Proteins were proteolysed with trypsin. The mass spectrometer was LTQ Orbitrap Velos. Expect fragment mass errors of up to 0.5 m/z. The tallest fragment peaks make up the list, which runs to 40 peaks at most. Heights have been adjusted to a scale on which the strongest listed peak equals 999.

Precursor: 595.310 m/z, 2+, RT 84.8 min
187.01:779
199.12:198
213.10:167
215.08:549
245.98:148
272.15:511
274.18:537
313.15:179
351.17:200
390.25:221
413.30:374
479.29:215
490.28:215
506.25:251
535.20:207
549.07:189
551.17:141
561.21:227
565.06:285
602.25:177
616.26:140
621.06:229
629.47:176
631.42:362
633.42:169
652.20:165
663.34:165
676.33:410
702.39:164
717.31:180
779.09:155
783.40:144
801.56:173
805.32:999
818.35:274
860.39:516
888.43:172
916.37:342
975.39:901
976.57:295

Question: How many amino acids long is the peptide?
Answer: The peptide has 11 residues.

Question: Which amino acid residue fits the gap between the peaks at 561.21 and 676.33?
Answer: The peaks are 115.12 apart, matching aspartate (D) with residue mass 115.03.

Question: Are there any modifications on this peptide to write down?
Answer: Modifications to report: none.

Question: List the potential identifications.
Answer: TIGLEDTADVR, high, 99%

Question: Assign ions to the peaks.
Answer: a2 (187.01), b2 (215.08), b3 (272.15), y2 (274.18), y9-H2O++ (479.29), y5 (561.21), y6 (676.33), b8-H2O (783.40), y7 (805.32), a9 (888.43), b9 (916.37), y9 (975.39), y9 13C (976.57)

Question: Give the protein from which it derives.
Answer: DNA-directed RNA polymerase subunit beta (CGC20_4115, A0A3S7X436), residues 562 to 572.

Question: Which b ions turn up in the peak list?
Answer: b2, b3 and b9.

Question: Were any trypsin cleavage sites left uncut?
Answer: No.

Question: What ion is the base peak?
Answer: The m/z 805.32 peak is y7, meaning the last 7 residues (EDTADVR), charge 1+.